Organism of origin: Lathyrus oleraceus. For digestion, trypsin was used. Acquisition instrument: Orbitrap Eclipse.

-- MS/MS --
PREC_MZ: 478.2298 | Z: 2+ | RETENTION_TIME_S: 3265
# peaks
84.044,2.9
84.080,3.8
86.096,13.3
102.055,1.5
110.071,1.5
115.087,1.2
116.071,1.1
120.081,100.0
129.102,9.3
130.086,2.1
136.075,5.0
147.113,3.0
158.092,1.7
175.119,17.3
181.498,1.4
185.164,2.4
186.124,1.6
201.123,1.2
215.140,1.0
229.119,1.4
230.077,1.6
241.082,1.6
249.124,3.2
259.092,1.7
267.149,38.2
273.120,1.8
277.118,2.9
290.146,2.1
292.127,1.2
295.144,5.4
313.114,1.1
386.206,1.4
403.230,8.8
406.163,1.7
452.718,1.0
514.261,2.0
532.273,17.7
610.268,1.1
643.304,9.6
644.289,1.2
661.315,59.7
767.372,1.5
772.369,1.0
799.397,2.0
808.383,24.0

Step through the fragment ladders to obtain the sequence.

The neutral mass of the precursor (m/z 478.2298, 2+) is 954.445 Da.

y ladder, read from the C-terminal end, beginning with water plus a proton (19.018):
y1 175.119: +156.101 = R
y2 290.146: +115.027 = D
y3 403.230: +113.084 = L/I
y4 532.273: +129.043 = E
y5 661.315: +129.042 = E
y6 808.383: +147.068 = F
From the last y ion to the whole peptide (MH+): 147.07 = F

The spectrum is assigned to FFEELDR, calculated mass 954.445 Da. The mass differences alone cannot distinguish L from I.

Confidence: secure, 99%
Explained peaks: 84.044 is immonium E-H2O | 86.096 is immonium L/I | 102.055 is immonium E | 120.081 is immonium F | 158.092 is y1-NH3+ | 175.119 is y1+ | 201.123 is internal LD-CO | 229.119 is internal LD | 241.082 is internal EE-H2O | 249.124 is internal FE-CO | 259.092 is internal EE | 267.149 is a2+ | 273.120 is y2-NH3+ | 277.118 is internal FE | 290.146 is y2+ | 295.144 is b2+ | 386.206 is y3-NH3+ | 403.230 is y3+ | 406.163 is internal FEE | 514.261 is y4-H2O+ | 532.273 is y4+ | 643.304 is y5-H2O+ | 644.289 is y5-NH3+ | 661.315 is y5+ | 808.383 is y6+